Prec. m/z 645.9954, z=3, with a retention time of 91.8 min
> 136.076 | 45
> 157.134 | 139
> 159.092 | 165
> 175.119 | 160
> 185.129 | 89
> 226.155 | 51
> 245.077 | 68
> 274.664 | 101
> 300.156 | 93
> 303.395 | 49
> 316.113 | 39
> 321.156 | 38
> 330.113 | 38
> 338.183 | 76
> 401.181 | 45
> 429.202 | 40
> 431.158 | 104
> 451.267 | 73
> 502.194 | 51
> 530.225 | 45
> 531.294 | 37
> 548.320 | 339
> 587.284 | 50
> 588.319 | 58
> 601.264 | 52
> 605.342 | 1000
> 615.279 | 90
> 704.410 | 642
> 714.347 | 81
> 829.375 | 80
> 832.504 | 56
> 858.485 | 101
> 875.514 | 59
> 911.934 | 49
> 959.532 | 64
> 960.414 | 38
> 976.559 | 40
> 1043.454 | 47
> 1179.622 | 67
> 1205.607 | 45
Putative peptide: LADEWVDMTK[Carbamyl]VGPLYR
Estimated confidence: fairly confident
Alternatives: none found
PTMs: carbamylation on K10 | Elemental formula: C87H134N22O26S | Calculated monoisotopic mass: 1934.9560 Da | Cleavages seen: 14 of 15 | Measured neutral mass: 1934.964 Da
Fragment ions:
mz,ion
175.119,y1
338.183,y2
451.267,y3
548.320,y4
274.664,y4^2
605.342,y5
704.410,y6
875.514,y7
976.559,y8
185.129,b2
300.156,b3
429.202,b4
615.279,b5
714.347,b6
829.375,b7
960.414,b8
321.156,y2-NH3
531.294,y4-NH3
588.319,y5-NH3
858.485,y7-NH3
959.532,y8-NH3
1205.607,y10-NH3
1043.454,b9-H2O
157.134,a2
587.284,a5
245.077,int(DE)
316.113,int(ADE)
401.181,int(WVD)
431.158,int(DEW)
502.194,int(ADEW)
530.225,int(DEWV)
136.076,Y immonium
159.092,W immonium

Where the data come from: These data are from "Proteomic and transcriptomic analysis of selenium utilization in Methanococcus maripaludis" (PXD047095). The sample derives from Methanococcus maripaludis. Recorded for this sample: strain: JJ (DSM 2067); genome: CP026606; material: cells; medium: McSe medium. Proteolysis: trypsin. The instrument in this experiment was Q Exactive; ions were fragmented by HCD.